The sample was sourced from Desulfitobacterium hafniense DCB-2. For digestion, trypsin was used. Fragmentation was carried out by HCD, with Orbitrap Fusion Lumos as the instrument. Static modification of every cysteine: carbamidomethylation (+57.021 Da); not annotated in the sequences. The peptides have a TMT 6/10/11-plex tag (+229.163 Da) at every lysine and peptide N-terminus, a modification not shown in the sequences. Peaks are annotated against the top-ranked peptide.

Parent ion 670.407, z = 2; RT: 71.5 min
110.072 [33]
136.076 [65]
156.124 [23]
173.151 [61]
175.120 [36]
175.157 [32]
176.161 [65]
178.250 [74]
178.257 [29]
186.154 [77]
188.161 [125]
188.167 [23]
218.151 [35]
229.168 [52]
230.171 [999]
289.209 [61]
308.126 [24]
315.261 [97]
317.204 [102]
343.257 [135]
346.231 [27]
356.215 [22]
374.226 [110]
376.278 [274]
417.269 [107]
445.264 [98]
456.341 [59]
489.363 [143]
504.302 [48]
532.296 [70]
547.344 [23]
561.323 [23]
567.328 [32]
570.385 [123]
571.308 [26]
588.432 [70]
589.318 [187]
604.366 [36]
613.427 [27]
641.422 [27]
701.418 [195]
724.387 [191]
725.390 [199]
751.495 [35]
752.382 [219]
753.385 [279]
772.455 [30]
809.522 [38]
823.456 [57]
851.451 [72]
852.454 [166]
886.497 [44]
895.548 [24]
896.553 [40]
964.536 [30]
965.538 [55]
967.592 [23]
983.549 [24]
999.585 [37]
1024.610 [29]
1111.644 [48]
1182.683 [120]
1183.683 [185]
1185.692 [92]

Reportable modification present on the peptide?
No, none.

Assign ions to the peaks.
376.278 y1, 489.363 y2, 588.432 y3, 751.495 y4, 895.548 y6, 317.204 b1, 374.226 b2, 445.264 b3, 532.296 b4, 589.318 b5, 752.382 b6, 851.451 b7, 964.536 b8, 356.215 b2-H2O, 571.308 b5-H2O, 289.209 a1, 346.231 a2, 417.269 a3, 504.302 a4, 561.323 a5, 724.387 a6, 823.456 a7, 308.126 int. SGY, 136.076 immonium Y, 230.171 intact tag

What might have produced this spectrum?
SGASGYVLK
Chance of being right: 99%

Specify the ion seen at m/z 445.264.
At m/z 445.264 the ion is b3, which denotes the first 3 residues (SGA), charge 1+.